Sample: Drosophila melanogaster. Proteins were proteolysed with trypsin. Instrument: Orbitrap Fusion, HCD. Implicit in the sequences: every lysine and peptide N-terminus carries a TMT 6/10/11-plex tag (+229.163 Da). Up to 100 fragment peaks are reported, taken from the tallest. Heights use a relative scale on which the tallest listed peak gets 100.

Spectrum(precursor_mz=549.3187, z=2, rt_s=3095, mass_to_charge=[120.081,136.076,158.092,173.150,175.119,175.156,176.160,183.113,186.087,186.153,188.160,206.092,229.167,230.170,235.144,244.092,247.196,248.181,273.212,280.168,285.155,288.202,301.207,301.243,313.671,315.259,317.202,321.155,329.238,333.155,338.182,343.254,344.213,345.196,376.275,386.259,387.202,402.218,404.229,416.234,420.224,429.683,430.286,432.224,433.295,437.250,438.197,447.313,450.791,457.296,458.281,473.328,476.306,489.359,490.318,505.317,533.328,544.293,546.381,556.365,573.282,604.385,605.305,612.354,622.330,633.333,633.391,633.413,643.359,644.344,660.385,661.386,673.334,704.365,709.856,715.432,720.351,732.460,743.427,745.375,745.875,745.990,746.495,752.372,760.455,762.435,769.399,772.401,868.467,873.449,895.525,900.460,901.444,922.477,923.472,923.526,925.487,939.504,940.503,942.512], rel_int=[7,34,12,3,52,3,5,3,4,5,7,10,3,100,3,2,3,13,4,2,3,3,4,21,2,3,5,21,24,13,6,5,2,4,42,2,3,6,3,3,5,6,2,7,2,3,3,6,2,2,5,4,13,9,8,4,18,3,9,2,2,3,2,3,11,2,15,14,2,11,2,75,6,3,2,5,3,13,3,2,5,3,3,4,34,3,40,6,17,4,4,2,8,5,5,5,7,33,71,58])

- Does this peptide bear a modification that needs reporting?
  None.

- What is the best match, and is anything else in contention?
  {"VFGQVYR": "99%"}

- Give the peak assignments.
  imm F at 120.081; imm Y at 136.076; y1-NH3 at 158.092; y1 at 175.119; intact tag at 230.170; int(GQV) at 285.155; a1 at 301.243; y2-NH3 at 321.155; b1 at 329.238; int(FGQ) at 333.155; y2 at 338.182; y3-NH3 at 420.224; int(FGQV) at 432.224; y3 at 437.250; b2 at 476.306; b3 at 533.328; y5-NH3 at 605.305; y5 at 622.330; a4 at 633.391; b4 at 661.386; a5 at 732.460; b5-NH3 at 743.427; y6-NH3 at 752.372; b5 at 760.455; y6 at 769.399; a6 at 895.525; b6 at 923.526

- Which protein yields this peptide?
  Putative pheromone response factor (CheB42a, Q8T0X9), residues 84 to 90.

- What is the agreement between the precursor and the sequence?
  Compared with the calculated m/z (549.3189), the error amounts to -0.3 ppm.

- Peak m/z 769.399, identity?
  The peak at m/z 769.399 is y6: the last 6 residues (FGQVYR), charge 1+.

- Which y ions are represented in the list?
  y1, y2, y3, y5 and y6.